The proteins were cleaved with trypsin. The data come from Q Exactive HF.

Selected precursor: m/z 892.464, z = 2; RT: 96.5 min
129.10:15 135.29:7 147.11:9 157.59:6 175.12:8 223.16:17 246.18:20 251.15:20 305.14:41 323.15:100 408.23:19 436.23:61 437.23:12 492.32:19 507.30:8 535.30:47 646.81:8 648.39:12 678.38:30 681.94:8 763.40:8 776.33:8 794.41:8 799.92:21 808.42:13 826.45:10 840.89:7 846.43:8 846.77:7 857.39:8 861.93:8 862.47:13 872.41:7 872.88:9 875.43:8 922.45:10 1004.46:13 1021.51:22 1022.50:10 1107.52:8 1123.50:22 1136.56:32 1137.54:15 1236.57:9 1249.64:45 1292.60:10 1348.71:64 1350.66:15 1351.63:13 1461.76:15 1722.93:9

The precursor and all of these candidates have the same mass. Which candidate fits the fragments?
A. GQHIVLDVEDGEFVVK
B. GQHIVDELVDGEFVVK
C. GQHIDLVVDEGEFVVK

The answer is A, GQHIVLDVEDGEFVVK. b and y ion matches: 19 for A, 13 for B and 15 for C.

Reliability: 0.99
Peak assignments:
m/z 323.15: b3
m/z 1348.71: y12
m/z 436.23: b4
m/z 535.30: b5
m/z 1249.64: y11
m/z 305.14: b3-H2O
m/z 1136.56: y10
m/z 678.38: y6
m/z 1021.51: y9
m/z 799.92: y14²⁺
m/z 246.18: y2
m/z 251.15: int HI
m/z 492.32: y4
m/z 408.23: a4
m/z 223.16: int HI-CO
m/z 129.10: y1-H2O
m/z 1461.76: y13
m/z 862.47: b8
m/z 648.39: b6
m/z 922.45: y8
m/z 1292.60: b12
m/z 147.11: y1
m/z 507.30: a5
m/z 763.40: b7
m/z 646.81: b12²⁺